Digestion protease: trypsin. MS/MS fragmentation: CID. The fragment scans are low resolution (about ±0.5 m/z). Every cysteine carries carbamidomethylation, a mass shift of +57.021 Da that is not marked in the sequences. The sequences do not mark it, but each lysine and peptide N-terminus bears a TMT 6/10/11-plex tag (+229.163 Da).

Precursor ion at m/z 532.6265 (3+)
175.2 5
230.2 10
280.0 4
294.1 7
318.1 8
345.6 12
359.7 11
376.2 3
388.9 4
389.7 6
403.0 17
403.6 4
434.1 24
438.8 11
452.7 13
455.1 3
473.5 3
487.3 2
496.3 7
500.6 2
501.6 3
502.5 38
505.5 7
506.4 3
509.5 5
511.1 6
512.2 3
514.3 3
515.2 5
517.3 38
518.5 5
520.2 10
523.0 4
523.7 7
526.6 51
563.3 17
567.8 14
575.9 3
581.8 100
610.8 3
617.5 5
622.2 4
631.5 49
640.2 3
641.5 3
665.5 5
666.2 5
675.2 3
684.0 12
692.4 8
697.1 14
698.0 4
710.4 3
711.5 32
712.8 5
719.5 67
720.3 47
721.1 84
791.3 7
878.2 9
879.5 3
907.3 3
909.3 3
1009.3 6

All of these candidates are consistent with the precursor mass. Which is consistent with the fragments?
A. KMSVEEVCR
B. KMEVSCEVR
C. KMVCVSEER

A
Matched b and y ions: 16 for A, 11 for B and 9 for C.

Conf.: 99%
Peak annotations: 175.2 (y1); 434.1 (y3); 563.3 (y4); 692.4 (y5); 791.3 (y6); 878.2 (y7); 1009.3 (y8); 359.7 (b2^2); 452.7 (b4^2); 517.3 (b5^2); 581.8 (b6^2); 631.5 (b7^2); 711.5 (b8^2); 318.1 (y2-NH3); 526.6 (parent-H2O^3)